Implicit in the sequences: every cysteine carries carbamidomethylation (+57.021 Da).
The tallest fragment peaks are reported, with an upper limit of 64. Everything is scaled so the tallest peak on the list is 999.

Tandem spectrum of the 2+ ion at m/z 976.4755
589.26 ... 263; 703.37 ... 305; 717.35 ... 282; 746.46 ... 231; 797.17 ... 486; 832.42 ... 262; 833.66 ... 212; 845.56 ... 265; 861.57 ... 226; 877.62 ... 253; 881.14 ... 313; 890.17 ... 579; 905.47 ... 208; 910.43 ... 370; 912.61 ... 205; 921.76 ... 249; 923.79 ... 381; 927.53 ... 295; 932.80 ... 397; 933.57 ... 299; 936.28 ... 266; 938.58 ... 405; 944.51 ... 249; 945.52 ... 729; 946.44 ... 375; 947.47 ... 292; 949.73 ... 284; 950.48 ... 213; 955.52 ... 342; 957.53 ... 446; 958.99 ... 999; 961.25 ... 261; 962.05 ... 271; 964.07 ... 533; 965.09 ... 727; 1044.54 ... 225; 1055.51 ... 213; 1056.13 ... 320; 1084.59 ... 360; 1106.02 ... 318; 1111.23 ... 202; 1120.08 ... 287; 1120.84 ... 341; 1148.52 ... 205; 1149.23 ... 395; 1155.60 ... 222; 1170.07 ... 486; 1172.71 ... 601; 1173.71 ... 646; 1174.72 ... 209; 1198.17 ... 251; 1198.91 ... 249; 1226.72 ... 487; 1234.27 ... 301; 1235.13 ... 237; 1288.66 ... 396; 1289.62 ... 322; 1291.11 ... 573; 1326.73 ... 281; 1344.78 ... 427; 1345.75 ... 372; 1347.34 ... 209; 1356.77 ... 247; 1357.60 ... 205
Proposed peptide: ATWTFGDQ(deam)VLEEGDRVK
Est. probability: 85%
Alternative assignments: ATWTFGDQVLEEGDRVK picked at isotope +1 (prob. 10%)
Bond coverage: 7 of 16
Protein: Titin (Ttn, A2ASS6)
Residues: 15215-15231
Taxon: Mus musculus
Observed mass: 1950.936 Da
Stretches of unproven order: A1-F5, E12-K17
Annotation, taking the likeliest candidate: 945.52 is y8, 1173.71 is y10, 1288.66 is y11, 946.44 is y8+i, 1345.75 is y12, 1289.62 is y11+i, 703.37 is y6, 927.53 is y8-18, 589.26 is b5-18, 832.42 is y7, 1044.54 is y9, 1155.60 is y10-18, 1174.72 is y10+i

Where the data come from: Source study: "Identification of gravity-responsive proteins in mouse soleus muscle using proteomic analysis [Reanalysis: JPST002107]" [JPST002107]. Species sampled: Mus musculus. The proteins underwent trypsin digestion. The mass spectrometer used was LTQ Orbitrap Elite, with CID as the fragmentation method. Fragment m/z values are accurate only to about 0.5.